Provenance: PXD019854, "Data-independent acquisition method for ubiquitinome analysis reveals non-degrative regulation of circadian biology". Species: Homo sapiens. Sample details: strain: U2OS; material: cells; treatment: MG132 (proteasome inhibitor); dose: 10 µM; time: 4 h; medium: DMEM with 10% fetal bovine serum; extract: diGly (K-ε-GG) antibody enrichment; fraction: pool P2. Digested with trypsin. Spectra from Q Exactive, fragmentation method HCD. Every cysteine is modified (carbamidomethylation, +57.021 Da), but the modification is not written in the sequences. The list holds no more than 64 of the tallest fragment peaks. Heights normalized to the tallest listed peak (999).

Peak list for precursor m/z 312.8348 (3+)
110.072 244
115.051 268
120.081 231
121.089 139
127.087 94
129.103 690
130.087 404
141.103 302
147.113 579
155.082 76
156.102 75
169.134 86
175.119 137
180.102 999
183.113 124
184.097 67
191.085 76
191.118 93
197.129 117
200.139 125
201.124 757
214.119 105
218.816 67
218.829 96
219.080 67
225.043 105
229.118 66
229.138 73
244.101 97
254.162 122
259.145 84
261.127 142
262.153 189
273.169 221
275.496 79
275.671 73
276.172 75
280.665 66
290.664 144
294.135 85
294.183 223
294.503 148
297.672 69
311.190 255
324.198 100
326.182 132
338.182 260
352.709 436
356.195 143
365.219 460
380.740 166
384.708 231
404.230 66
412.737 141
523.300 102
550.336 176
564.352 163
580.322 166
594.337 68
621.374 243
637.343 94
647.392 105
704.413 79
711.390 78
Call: DLAGK(gg)YR (good)
Modified residues: a diglycine remnant of ubiquitin on K5
Chemical formula: C40H65N13O13
Monoisotopic mass: 935.4825 Da
Mass error: +0.1 ppm
Intensity explained: 14%
Bonds covered: 5 of 6
Species: Homo sapiens
Order not fixed by the main ion series: D1-L2
What each peak is:
  175.12 y1
  201.12 a2
  229.12 b2
  290.66 y3++
  338.18 y2
  580.32 y3
  637.34 y4